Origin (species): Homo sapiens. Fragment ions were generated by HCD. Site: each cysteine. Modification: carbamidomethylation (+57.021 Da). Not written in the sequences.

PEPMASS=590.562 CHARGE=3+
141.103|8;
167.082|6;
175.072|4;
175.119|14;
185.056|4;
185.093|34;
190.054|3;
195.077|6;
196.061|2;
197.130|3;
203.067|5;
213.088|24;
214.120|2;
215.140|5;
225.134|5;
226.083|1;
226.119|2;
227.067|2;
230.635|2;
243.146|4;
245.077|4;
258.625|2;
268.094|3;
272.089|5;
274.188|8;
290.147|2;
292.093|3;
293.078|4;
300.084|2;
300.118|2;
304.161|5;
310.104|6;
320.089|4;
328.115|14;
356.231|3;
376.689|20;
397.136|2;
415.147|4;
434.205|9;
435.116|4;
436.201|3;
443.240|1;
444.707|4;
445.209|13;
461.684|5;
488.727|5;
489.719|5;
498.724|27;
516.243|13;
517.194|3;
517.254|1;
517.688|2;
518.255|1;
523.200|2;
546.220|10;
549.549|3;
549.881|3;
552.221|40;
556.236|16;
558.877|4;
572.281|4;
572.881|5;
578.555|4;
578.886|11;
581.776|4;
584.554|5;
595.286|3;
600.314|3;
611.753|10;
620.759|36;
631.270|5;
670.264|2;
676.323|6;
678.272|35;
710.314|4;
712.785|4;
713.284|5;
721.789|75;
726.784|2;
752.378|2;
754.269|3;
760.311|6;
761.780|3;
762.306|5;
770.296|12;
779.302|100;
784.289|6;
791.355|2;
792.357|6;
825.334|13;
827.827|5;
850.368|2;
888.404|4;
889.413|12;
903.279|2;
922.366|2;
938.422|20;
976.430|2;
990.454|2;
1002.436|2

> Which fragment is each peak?
175.119: y1 +R; 304.161: y2 +E; 230.635: y3^2+ +R; 376.689: y5^2+ +YE; 434.205: y6^2+ +D; 498.724: y7^2+ +E; 556.236: y8^2+ +D; 620.759: y9^2+ +E; 678.272: y10^2+ +D; 721.789: y11^2+ +S; 779.302: y12^2+ +D; 827.827: y13^2+ +P; 552.221: y13^3+; 213.088: b2 +DP; 328.115: b3 +D; 415.147: b4 +S; 903.279: b8; 443.240: y3-NH3; 572.281: y4-NH3; 850.368: y6-NH3; 489.719: y7-H2O^2+; 611.753: y9-H2O^2+; 712.785: y11-H2O^2+; 770.296: y12-H2O^2+; 195.077: b2-H2O; 310.104: b3-H2O; 397.136: b4-H2O; 185.093: a2; 300.118: a3; 175.072: internal DS-CO; 185.056: internal DS-H2O; 203.067: internal DS; 227.067: internal DE-H2O; 245.077: internal DE; 713.284: y11-H2O^2+ iso1

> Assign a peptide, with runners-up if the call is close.
1. DPDSDEDEDYERER, probability 0.99